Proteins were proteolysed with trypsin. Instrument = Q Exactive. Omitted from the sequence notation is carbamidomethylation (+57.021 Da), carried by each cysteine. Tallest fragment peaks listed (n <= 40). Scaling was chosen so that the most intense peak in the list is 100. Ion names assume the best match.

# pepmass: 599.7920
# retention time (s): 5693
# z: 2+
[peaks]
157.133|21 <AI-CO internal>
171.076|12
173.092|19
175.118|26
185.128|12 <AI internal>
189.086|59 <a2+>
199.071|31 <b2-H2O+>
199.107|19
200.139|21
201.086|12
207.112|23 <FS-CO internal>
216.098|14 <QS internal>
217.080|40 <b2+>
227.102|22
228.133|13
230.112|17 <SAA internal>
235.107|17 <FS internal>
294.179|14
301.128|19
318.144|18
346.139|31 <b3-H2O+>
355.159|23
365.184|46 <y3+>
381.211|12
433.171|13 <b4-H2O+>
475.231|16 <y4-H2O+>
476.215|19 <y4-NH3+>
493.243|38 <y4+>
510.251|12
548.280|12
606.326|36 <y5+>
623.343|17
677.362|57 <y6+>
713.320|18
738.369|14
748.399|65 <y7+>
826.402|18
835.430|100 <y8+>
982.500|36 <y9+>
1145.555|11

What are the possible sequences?
1. DTFSAAIQSMK: 99%

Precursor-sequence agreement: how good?
We calculate m/z 599.7923, so the error is -0.4 ppm.

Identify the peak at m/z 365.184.
Ion y3+ is the peak at m/z 365.184: the last 3 residues (SMK), charge 1+.

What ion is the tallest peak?
m/z 835.430 is labelled y8+, which refers to the last 8 residues (SAAIQSMK), charge 1+.

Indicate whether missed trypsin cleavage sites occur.
Count: 0.